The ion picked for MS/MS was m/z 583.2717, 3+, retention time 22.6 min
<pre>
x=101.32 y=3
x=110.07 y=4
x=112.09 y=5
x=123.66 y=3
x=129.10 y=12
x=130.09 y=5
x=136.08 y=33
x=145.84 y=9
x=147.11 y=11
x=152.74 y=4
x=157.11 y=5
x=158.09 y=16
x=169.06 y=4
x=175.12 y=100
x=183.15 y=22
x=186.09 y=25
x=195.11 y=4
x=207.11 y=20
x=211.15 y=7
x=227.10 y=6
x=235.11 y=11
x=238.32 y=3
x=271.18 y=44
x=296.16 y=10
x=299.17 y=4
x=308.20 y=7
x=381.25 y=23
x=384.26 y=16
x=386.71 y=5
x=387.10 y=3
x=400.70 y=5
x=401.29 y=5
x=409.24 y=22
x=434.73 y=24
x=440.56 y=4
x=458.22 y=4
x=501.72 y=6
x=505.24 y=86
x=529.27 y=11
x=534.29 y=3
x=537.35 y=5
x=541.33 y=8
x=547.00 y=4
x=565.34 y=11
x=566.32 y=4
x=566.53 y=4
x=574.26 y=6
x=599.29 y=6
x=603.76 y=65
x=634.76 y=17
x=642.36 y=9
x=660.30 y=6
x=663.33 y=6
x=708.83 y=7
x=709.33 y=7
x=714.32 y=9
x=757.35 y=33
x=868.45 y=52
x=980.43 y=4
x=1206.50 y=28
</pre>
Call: YAPPIPEEHDSYCVK [0.98]
Molecular formula: C79H114N18O25S
Theoretical neutral mass: 1746.7923 Da
Intensity explained: 40%
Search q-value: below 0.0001
Protein match: Uncharacterized protein (Amuc_0283, B2UMR9)
Location: 45-59
Organism: Akkermansia muciniphila
Stretches of unproven order: Y1-A2, P6-H9, S11-V14
Fragment matches: 110.07 is immonium H | 129.10 is y1-H2O | 130.09 is y1-NH3 | 136.08 is immonium Y | 147.11 is y1 | 207.11 is a2 | 235.11 is b2 | 308.20 is int PPI | 505.24 is y13 3+ | 599.29 is y5 | 603.76 is y10 2+ | 660.30 is y11 2+ | 708.83 is y12 2+ | 709.33 is y12 2+ isotope | 714.32 is y6 | 757.35 is y13 2+ | 1206.50 is y10
Looks chimeric with: GQIPELPQER, 2+, precursor 583.81. Ions: 175.12 is y1 | 186.09 is b2 | 299.17 is b3 | 529.27 is y4 | 642.36 is y5 | 868.45 is y7

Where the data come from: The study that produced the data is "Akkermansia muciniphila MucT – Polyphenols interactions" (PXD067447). organism=Akkermansia muciniphila ATCC BAA-835. The sample: strain: MucT (ATCC BAA-835); material: cells; medium: basal medium; treatment: vehicle control; time: 12 h. Protease for the digest: trypsin. Instrument: Orbitrap Exploris 480 (fragmentation by HCD).